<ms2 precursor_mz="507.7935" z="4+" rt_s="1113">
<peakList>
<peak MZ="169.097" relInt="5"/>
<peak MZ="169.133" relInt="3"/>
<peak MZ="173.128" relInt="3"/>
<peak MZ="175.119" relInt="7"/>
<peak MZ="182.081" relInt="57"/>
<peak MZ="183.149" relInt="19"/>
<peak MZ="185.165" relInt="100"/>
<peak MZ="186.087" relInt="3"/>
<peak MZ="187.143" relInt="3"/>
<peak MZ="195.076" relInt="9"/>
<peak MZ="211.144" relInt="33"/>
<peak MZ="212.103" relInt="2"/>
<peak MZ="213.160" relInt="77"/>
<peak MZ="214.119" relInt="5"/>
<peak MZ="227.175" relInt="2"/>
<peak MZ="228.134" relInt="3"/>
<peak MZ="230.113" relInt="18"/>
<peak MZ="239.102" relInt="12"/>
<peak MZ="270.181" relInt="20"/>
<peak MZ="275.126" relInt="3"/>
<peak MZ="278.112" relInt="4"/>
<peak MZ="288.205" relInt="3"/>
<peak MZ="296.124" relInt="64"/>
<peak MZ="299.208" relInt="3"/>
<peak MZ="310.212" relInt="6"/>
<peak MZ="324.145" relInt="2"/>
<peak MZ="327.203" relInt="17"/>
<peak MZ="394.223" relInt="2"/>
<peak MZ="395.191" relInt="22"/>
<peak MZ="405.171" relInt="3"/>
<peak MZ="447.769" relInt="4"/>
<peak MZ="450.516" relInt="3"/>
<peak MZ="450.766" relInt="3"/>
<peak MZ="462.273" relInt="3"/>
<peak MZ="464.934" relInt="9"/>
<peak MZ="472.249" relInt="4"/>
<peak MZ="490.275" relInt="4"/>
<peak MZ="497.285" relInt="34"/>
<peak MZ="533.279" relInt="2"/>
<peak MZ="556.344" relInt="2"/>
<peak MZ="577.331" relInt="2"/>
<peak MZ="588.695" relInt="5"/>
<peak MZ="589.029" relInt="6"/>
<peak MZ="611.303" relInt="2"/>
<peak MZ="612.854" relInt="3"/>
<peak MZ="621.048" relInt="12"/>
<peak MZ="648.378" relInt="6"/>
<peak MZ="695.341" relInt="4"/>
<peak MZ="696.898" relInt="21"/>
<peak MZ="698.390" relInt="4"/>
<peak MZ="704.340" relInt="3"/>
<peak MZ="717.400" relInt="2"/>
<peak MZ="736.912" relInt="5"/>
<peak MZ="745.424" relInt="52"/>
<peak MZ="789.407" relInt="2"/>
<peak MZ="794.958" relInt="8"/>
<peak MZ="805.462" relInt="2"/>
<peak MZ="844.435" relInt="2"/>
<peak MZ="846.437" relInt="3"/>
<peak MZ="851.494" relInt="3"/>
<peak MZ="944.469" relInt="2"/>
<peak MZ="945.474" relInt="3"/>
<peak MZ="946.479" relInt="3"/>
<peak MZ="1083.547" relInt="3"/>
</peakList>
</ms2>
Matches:
- TQPLVPPAAMKPQRPLQR (0.99)
Precursor error: -0.7 ppm; Share of listed intensity explained: 25%; Bond coverage: 10 of 17; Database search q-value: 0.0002; From protein: Olfactomedin-like protein 2B (Olfml2b, Q3V1G4); Protein's organism: Mus musculus; Stretches of unproven order: T1-Q2, M10-K11, P12-Q17
Peak labels: y1 (175.119) | y7 2+ (447.769) | y9 2+ (577.331) | y10 2+ (612.854) | y11 2+ (648.378) | y12 2+ (696.898) | y12 3+ (464.934) | y13 2+ (745.424) | y13 3+ (497.285) | y14 2+ (794.958) | y15 2+ (851.494) | y16 4+ (450.516) | b2 (230.113) | y13-NH3 2+ (736.912) | b2-H2O (212.103) | internal PLV (310.212) | y16 4+ 13C (450.766)

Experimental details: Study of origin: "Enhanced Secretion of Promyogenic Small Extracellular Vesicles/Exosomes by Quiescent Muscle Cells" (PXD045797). Taxonomy: Mus musculus. Exosome pellets from ultracentrifugation, lysed, 50 µg run on SDS-PAGE, lanes cut into 10 slices, reduced, alkylated, in-gel trypsin digest, C18 tip desalting; nanoLC on PepMap C18 25 cm column, 60 min gradient, Orbitrap Exploris 240. Recorded for this sample: strain: C2C12A2 myoblast subclone; material: small extracellular vesicles (exosomes) from culture supernatant; extract: ultracentrifugation exosome pellet, SDS-PAGE in-gel trypsin digest. The proteins were cleaved with trypsin. Spectra were recorded on Orbitrap Exploris 240 using HCD fragmentation.